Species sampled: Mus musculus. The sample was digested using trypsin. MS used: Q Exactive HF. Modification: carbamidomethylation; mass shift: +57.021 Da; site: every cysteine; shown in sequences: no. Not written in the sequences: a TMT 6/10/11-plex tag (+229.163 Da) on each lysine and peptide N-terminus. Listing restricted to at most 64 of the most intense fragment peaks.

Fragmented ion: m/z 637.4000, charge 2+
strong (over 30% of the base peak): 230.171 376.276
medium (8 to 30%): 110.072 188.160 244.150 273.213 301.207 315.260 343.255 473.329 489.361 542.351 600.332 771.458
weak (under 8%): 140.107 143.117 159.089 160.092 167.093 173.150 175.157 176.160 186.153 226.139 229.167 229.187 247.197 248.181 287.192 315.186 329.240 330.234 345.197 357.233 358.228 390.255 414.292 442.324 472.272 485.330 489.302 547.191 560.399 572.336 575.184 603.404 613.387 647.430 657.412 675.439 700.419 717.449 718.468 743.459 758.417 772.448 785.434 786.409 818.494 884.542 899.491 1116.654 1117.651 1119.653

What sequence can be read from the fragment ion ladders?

Precursor (2+) at m/z 637.4000: neutral mass 1272.785 Da.

Start at 19.018 (water plus a proton) and follow the y series from the C-terminus:
y1 376.276: +357.258 = K(+229.16)
y2 489.361: +113.085 = L/I
y3 603.404: +114.043 = N
Gap from the last y ion to MH+: 670.39 = an open gap

b ions read from the N-terminal end; the starting point is a proton (1.007):
b1 343.255: +342.248 = L/I with the terminal +229.16
b2 414.292: +71.037 = A
b3 542.351: +128.059 = Q
b5 785.434: +243.083 = maybe D + Q, or E + N, or G + W; order not shown
MH+ less water exceeds the last b ion by 470.35, corresponding to maybe K(+229.16) + L/I; order not shown

The complement of y 603.404 lies 129.04 from b 542.351: E

Sequence matched: LAQENLK (theoretical mass 1272.781 Da). The masses do not tell L from I, so that choice is not read from the ladders.

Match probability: 0.95
Fragment ions: 230.171 [intact tag], 376.276 [y1], 489.361 [y2], 343.255 [b1], 315.260 [a1], 542.351 [b3], 414.292 [b2], 785.434 [b5], 603.404 [y3]
Probably co-isolated: GANQWIK, charge 2, m/z 637.89; its peaks: 358.228 [b2], 472.272 [b3], 600.332 [b4], 675.439 [y3], 786.409 [b5], 899.491 [b6]